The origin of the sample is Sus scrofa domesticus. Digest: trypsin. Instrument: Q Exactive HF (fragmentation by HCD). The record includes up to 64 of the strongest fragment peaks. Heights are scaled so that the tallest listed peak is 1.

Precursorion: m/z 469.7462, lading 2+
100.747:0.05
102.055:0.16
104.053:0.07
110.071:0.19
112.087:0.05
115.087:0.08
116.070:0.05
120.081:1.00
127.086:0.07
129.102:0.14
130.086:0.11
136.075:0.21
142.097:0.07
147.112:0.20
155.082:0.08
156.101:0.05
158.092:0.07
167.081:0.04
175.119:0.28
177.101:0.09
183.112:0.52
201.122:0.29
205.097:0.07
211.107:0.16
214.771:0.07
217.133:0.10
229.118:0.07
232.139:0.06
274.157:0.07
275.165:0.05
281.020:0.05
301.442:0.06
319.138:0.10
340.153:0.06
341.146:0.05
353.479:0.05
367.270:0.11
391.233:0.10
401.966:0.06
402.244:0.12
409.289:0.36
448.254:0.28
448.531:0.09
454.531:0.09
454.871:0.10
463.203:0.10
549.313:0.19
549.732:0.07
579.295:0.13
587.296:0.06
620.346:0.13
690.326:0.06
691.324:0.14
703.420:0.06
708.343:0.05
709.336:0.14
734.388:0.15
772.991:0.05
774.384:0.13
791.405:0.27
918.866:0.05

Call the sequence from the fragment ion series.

Precursor at m/z 469.7462 and 2+, hence neutral mass 937.478 Da.

y series (read from the C-terminus; start 19.018, water plus a proton):
y1 175.119: +156.101 = R
y3 402.244: +227.125 = a gap that fits A + R, or L/I + N, or Q + V (order open)
y4 549.313: +147.069 = F
y5 620.346: +71.033 = A
y6 734.388: +114.042 = N
y7 791.405: +57.017 = G
Taking the last y ion from MH+ leaves 147.08 = F

b series, N-terminal end first, starting from the mass of a proton (1.007):
b2 205.097: +204.090 = a gap that fits F + G (order open)
b3 319.138: +114.041 = N

The steps fix FGNAF[227.125 Da]R, where a mass stands for residues that they leave open.

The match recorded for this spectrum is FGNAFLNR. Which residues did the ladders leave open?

227.125 = LN (calculated 227.127)
Its calculated mass is 937.477 Da, and the precursor gives 937.478.

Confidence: 99%
Marked peaks:
120.081	immonium F
175.119	y1
791.405	y7
549.313	y4
734.388	y6
774.384	y7-NH3
620.346	y5
402.244	y3
319.138	b3
177.101	a2
205.097	b2
158.092	y1-NH3
112.087	immonium R-NH3
275.165	y4^2